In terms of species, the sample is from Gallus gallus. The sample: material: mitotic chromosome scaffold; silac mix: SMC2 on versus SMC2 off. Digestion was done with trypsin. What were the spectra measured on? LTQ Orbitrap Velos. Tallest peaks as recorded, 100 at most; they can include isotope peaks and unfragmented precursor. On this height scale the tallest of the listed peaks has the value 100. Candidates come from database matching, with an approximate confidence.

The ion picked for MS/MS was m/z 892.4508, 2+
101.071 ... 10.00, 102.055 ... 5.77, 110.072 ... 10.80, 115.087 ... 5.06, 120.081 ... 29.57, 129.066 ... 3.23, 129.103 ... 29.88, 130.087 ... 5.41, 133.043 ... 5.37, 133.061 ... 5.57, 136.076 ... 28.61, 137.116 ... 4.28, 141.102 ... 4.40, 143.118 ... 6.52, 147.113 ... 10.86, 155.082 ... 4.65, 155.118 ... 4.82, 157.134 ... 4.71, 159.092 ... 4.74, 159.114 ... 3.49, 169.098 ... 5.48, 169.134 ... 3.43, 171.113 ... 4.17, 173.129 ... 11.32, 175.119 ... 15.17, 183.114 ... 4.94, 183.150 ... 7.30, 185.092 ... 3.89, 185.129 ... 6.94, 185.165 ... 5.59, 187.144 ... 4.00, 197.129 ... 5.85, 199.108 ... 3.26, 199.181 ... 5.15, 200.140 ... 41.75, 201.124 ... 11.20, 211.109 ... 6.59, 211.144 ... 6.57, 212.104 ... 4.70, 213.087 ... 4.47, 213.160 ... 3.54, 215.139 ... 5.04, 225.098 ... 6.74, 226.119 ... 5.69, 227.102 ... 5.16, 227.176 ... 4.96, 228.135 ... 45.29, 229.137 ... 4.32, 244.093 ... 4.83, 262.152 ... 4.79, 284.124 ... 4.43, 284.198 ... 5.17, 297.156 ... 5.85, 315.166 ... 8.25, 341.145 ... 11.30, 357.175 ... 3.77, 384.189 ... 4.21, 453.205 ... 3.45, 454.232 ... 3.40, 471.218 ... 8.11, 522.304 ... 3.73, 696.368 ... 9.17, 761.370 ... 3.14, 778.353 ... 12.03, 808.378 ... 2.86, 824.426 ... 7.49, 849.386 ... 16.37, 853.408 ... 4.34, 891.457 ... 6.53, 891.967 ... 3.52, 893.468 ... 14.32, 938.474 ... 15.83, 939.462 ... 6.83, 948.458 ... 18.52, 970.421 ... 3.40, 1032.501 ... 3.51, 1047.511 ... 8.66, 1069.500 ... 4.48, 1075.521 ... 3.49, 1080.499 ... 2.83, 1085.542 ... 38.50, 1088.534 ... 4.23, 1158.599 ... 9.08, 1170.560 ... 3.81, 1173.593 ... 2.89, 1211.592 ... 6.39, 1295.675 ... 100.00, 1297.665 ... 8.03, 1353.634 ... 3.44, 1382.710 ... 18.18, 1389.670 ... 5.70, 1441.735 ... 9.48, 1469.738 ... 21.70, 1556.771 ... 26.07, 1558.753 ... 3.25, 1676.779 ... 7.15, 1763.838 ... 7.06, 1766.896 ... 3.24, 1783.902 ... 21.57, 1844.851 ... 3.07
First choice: NLSSSPIFNQSSFLSR, very high
Chemical formula: C78H122N22O26
Calculated mass: 1782.8901 Da
Error: -1.7 ppm
Explained intensity: 52%
Protein: Sad1 and UNC84 domain containing 1 (SUN1, A0A8V0ZH50)
Protein positions: 113-128
Annotation: y1 (175.119) | y2 (262.152) | y4 (522.304) | y6 (696.368) | y7 (824.426) | y8 (938.474) | y9 (1085.542) | y11 (1295.675) | y12 (1382.710) | y13 (1469.738) | y14 (1556.771) | b2 (228.135) | b3 (315.166) | b10 (1088.534) | b2-NH3 (211.109) | b3-H2O (297.156) | b4-H2O (384.189) | b5-H2O (471.218) | a2 (200.140) | precursor (1783.902) | int(LS-CO) (173.129) | int(LS-H2O) (183.114) | int(PI-CO) (183.150) | int(SP) (185.092) | int(LS) (201.124) | int(PI) (211.144) | imm Q (101.071) | imm F (120.081) | b2 isotope (229.137)